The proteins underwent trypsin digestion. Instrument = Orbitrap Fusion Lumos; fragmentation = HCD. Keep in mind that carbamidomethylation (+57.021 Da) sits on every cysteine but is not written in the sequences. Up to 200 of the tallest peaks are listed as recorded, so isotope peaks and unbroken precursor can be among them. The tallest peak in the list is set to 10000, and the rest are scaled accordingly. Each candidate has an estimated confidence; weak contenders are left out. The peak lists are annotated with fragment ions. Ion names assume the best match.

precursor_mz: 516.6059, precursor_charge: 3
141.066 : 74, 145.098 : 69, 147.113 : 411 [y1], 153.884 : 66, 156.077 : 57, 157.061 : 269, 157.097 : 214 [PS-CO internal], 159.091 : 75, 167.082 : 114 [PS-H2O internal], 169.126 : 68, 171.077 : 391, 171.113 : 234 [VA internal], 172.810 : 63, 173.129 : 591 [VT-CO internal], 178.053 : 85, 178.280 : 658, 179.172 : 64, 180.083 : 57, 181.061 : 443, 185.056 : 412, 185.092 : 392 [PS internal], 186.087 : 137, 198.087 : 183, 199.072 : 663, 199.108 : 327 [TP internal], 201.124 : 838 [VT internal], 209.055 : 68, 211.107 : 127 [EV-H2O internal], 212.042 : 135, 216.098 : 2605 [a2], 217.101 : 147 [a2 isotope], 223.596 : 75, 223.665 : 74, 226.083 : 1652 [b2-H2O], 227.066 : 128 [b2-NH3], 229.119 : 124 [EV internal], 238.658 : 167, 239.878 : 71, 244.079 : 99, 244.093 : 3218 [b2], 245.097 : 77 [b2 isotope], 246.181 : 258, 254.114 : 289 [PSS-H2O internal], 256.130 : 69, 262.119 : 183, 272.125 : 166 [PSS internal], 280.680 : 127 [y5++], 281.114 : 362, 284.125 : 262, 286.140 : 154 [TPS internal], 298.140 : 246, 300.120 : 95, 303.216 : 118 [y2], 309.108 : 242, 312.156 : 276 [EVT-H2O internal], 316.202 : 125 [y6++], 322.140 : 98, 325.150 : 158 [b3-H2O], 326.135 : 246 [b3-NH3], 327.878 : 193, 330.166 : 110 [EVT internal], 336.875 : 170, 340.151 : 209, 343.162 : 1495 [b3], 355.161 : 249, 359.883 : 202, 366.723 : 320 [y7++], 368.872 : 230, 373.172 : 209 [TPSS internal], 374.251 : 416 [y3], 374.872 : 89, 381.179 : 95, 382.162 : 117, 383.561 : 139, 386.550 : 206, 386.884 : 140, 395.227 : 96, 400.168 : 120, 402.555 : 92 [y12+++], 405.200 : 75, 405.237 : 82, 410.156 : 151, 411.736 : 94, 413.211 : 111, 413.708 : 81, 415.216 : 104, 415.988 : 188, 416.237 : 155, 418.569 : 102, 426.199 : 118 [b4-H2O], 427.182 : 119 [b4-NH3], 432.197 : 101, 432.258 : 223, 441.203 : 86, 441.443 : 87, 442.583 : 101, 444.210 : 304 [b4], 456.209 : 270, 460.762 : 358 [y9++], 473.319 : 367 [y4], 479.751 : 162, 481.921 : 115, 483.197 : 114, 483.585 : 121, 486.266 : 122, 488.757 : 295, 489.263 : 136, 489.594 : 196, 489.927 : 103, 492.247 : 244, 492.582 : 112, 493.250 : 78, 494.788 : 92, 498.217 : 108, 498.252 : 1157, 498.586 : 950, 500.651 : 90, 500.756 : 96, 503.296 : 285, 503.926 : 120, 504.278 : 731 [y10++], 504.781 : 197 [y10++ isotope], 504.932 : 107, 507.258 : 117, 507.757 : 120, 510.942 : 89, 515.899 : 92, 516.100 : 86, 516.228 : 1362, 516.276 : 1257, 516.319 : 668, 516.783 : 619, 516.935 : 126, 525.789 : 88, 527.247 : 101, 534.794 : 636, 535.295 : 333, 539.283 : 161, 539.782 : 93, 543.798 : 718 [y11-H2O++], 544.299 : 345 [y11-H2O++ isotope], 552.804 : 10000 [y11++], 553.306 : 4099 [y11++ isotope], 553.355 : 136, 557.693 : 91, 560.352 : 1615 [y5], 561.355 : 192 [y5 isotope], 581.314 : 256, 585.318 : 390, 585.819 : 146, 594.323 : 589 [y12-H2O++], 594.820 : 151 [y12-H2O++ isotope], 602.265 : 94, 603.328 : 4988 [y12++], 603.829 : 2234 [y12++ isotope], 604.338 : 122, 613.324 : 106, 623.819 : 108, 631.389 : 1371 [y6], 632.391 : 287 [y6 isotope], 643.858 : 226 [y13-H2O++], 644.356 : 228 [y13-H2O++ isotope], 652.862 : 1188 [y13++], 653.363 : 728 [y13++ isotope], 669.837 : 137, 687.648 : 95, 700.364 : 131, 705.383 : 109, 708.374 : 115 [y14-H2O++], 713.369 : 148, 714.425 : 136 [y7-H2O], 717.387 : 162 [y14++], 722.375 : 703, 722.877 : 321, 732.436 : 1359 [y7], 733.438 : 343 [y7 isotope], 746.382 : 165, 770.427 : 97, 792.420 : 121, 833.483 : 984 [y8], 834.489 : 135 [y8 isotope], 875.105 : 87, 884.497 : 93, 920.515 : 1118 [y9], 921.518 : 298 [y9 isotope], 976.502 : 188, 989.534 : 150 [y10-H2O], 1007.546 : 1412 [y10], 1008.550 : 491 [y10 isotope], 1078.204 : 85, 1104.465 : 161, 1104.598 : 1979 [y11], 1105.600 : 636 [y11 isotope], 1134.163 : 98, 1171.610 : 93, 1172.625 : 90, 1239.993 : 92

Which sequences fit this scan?
  NEVTPSSTTASVARK (99%)